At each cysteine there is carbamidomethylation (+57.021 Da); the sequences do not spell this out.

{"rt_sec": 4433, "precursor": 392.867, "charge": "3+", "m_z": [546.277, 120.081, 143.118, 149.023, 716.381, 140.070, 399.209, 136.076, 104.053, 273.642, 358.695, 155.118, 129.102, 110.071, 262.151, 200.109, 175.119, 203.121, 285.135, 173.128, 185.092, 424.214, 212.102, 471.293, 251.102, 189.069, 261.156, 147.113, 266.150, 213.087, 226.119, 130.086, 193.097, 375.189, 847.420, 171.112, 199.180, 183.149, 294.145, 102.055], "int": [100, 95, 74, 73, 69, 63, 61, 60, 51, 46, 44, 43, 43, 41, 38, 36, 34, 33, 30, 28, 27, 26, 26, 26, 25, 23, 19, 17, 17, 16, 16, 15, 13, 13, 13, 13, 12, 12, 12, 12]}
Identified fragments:
y1	175.119
y2	262.151
y3	399.209
y3^2+	200.109
y4	546.277
y4^2+	273.642
y6	716.381
y6^2+	358.695
y7	847.420
y7^2+	424.214
b2-H2O	213.087
a1	102.055
internal GI-CO	143.118
internal GI	171.112
internal MG	189.069
internal FH	285.135
Imm-M	104.053
Imm-H	110.071
Imm-F	120.081
Call: ETVMGIFHSR
ID confidence: very strong
Calculated mass: 1175.5757 Da | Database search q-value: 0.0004 | Observed mass: 1175.579 Da | Order not fixed by the main ion series: E1-V3, G5-I6

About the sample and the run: Proteolytic enzyme: trypsin. These are HCD spectra acquired on Q Exactive.